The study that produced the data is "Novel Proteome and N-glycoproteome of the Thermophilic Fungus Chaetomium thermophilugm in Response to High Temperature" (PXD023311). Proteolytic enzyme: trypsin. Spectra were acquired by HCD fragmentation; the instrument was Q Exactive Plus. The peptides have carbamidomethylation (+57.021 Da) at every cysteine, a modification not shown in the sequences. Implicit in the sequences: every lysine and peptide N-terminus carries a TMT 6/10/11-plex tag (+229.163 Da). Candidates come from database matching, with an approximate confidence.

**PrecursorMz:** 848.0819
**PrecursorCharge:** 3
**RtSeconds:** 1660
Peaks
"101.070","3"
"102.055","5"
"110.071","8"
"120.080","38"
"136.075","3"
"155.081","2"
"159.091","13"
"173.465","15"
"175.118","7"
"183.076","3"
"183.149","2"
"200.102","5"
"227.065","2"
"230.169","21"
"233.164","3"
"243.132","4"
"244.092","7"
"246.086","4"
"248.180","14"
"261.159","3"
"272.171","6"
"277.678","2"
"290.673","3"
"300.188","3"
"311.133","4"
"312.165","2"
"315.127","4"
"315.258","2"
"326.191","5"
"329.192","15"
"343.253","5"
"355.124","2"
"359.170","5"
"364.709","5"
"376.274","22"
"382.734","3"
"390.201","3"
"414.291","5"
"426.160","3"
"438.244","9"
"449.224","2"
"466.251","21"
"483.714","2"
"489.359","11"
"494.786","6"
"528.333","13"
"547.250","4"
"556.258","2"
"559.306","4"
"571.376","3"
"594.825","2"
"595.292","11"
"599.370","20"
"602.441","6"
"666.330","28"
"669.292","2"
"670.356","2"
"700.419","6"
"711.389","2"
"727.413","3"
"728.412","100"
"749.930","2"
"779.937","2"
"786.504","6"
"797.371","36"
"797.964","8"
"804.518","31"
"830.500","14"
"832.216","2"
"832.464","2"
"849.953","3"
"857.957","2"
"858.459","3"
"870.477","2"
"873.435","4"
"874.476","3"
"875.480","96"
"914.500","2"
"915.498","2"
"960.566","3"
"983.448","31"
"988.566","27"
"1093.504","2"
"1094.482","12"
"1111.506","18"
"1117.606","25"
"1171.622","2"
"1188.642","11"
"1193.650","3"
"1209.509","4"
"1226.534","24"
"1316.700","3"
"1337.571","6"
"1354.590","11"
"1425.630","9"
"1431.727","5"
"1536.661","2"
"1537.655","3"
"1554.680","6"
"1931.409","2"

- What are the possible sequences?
  IANAEFIEAQDQWMAEHGPR (confident)

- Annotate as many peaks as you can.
  175.118 (y1 +R); 272.171 (y2 +P); 329.192 (y3 +G); 466.251 (y4 +H); 595.292 (y5 +E); 666.330 (y6 +A); 797.371 (y7 +M); 983.448 (y8 +W); 1111.506 (y9 +Q); 556.258 (y9++); 1226.534 (y10 +D); 1354.590 (y11 +Q); 1425.630 (y12 +A); 1554.680 (y13 +E); 343.253 (b1 +I); 414.291 (b2 +A); 528.333 (b3 +N); 599.370 (b4 +A); 728.412 (b5 +E); 875.480 (b6 +F); 988.566 (b7 +I); 1117.606 (b8 +E); 1188.642 (b9 +A); 1316.700 (b10 +Q); 1431.727 (b11 +D); 312.165 (y3-NH3); 449.224 (y4-NH3); 483.714 (y8-NH3++); 1093.504 (y9-H2O); 1094.482 (y9-NH3); 547.250 (y9-H2O++); 1209.509 (y10-NH3); 1337.571 (y11-NH3); 669.292 (y11-NH3++); 1536.661 (y13-H2O); 1537.655 (y13-NH3); 711.389 (b5-NH3); 858.459 (b6-NH3); 1171.622 (b9-NH3); 315.258 (a1); 571.376 (a4); 700.419 (a5); 960.566 (a7); 155.081 (internal-GP); 200.102 (internal-AQ); 233.164 (internal-FI-CO); 243.132 (internal-IE); 244.092 (internal-QD); 261.159 (internal-FI); 315.127 (internal-NAE); 390.201 (internal-EFI); 101.070 (immonium Q); 102.055 (immonium E); 110.071 (immonium H); 120.080 (immonium F); 159.091 (immonium W); 230.169 (tag ion)

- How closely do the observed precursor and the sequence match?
  m/z calculated: 848.0831. Resulting error: -1.4 ppm.